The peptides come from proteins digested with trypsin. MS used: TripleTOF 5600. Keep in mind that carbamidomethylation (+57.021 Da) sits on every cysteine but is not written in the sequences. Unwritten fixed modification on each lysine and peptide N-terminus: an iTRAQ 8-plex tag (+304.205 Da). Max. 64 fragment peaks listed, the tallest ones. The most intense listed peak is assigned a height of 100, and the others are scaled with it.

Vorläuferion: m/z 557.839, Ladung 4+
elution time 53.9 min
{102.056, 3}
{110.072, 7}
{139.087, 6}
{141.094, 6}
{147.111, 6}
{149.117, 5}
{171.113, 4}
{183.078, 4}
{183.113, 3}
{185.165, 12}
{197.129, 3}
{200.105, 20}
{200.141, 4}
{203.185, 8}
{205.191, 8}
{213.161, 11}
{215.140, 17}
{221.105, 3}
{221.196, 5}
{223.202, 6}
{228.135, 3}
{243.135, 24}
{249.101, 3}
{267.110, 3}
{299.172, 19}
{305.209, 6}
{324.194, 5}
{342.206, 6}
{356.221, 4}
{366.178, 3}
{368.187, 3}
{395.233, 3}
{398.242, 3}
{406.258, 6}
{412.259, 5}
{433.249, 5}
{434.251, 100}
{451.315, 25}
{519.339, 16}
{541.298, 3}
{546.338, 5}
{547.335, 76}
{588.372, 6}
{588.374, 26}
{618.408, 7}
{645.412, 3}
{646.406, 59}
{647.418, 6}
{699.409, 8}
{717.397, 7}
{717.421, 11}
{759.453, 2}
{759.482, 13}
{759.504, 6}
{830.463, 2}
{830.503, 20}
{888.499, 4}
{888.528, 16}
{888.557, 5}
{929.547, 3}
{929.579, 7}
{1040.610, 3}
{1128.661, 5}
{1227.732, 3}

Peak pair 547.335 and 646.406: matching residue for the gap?
For a gap of 99.071, the match is valine (V), with residue mass 99.068.

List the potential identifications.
{"EIVLELVAQVLEHK": 0.99}

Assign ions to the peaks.
y1 451.315 | y2 588.374 | y3 717.421 | y4 830.503 | y5 929.579 | y7 1128.661 | y8 1227.732 | b1 434.251 | b2 547.335 | b3 646.406 | b4 759.482 | b5 888.528 | y3-H2O 699.409 | y6-NH3 1040.610 | a1 406.258 | a2 519.339 | a3 618.408 | internal VA 171.113 | internal IV-CO 185.165 | internal IV 213.161 | internal QV 228.135 | internal EH 267.110 | internal VAQ 299.172 | imm(E) 102.056 | imm(H) 110.072 | tag ion 305.209

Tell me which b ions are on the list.
b1, b2, b3, b4 and b5.

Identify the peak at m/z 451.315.
Assignment for m/z 451.315: y1, i.e. the last residue (K), charge 1+.

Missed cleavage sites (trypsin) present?
The peptide contains none.